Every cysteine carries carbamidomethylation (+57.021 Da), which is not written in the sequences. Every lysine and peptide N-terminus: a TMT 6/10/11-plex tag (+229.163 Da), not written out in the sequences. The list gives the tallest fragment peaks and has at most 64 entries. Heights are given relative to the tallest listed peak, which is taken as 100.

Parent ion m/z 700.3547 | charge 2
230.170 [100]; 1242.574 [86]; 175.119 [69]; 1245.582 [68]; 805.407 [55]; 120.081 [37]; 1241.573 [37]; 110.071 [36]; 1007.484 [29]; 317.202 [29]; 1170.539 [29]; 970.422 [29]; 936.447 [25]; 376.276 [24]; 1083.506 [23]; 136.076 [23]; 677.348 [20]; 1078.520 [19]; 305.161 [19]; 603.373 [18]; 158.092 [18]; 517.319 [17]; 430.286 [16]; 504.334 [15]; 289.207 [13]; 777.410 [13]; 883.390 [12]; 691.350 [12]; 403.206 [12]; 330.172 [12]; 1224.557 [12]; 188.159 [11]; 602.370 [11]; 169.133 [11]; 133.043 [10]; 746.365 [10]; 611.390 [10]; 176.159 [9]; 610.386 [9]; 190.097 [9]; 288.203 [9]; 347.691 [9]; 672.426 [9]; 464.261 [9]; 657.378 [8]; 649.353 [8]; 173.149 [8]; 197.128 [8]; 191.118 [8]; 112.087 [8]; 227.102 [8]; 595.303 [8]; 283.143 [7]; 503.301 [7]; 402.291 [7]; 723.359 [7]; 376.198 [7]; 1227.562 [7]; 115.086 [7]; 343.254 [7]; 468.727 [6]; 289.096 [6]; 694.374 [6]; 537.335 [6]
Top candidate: SLSCQMAAFR - 0.99
Modifications: only the fixed ones
Formula: C56[13C]4H99N16[15N]O17S2
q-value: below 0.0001
From protein: Asialoglycoprotein receptor 1 (Asgr1, P34927)
Location: 135-144
Species: Mus musculus
Fragment matches:
ion	m/z
y1+	175.12
y4+	464.26
y5+	595.30
y6+	723.36
y7+	883.39
y8+	970.42
y9+	1083.51
b1+	317.20
b2+	430.29
b3+	517.32
b4+	677.35
b5+	805.41
b6+	936.45
b7+	1007.48
b8+	1078.52
y1-NH3+	158.09
y2-NH3+	305.16
y3-NH3+	376.20
a1+	289.21
a2+	402.29
a4+	649.35
a5+	777.41
precursor-H2O++	691.35
int CQ	289.10
imm R-NH3	112.09
imm F	120.08
imm C(cam)	133.04
intact tag	230.17

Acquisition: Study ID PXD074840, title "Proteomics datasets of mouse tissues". organism=Mus musculus. Sample conditions: strain: C57BL/6N; sex: male and female mixed in TMT set. Digestion enzyme: trypsin. Instrument: Orbitrap Exploris 240, HCD.